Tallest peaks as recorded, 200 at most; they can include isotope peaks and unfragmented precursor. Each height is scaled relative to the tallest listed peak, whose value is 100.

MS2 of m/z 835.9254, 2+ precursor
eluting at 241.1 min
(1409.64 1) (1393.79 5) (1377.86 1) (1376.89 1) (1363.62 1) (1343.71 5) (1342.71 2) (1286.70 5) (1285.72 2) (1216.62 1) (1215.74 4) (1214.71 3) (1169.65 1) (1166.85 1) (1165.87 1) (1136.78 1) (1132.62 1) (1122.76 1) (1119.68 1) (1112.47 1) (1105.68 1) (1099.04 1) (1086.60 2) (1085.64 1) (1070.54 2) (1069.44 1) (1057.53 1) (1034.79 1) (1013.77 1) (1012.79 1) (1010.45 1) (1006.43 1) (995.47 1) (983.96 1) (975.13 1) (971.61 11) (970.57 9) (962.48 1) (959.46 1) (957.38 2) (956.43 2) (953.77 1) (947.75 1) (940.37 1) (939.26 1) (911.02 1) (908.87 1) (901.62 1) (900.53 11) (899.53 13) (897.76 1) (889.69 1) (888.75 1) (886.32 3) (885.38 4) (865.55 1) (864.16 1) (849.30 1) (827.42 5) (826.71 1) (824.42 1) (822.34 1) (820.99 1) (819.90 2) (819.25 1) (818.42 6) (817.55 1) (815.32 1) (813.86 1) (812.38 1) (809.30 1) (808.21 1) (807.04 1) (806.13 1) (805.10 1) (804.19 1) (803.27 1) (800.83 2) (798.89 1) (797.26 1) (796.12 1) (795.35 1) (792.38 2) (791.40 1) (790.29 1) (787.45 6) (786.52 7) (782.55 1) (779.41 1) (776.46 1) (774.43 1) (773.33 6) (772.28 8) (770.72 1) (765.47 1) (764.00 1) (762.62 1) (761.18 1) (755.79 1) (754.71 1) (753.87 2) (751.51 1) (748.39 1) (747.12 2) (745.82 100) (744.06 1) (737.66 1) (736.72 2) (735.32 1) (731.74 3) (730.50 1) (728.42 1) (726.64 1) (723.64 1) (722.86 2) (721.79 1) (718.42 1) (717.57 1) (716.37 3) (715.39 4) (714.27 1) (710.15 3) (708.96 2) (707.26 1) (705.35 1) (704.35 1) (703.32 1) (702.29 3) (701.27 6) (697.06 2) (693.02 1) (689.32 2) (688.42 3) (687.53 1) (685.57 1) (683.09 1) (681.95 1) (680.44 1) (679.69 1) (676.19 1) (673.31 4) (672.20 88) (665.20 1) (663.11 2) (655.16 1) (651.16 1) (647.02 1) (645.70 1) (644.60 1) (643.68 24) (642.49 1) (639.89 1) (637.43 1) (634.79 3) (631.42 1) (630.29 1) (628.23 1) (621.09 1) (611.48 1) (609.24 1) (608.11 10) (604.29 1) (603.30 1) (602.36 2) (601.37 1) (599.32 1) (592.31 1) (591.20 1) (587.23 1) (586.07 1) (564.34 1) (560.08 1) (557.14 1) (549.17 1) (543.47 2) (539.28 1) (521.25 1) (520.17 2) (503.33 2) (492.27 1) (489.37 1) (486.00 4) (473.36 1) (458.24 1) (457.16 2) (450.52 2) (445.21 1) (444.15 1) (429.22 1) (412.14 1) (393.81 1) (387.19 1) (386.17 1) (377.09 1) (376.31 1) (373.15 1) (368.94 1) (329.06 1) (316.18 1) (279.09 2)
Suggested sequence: [TMT6plex]-SADVLALADEAGFY
ID confidence: 90%
Calculated monoisotopic mass: 1669.8402 Da | Precursor mass error: -2.4 ppm | Cleavages seen: 6 of 13 | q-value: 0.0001 | Species: Rattus norvegicus | Precursor neutral mass: 1669.836 Da
Marked peaks:
mz,ion
701.27,y6
702.29,y6+i
715.39,b5
772.28,y7
786.52,b6
885.38,y8
886.32,y8+i
899.53,b7
970.57,b8
1214.71,b10
1342.71,b12

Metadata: The sample under study is from Rattus norvegicus. Sample details: strain: Han Wistar (RjHan:WI); time: 12 weeks on diet; diet: CDAA and CSAA animals mixed in one TMT plex. The proteins were cleaved with trypsin. Recorded with CID fragmentation (instrument: Orbitrap Fusion Lumos). Low-resolution MS/MS; allow 0.5 m/z on fragment masses.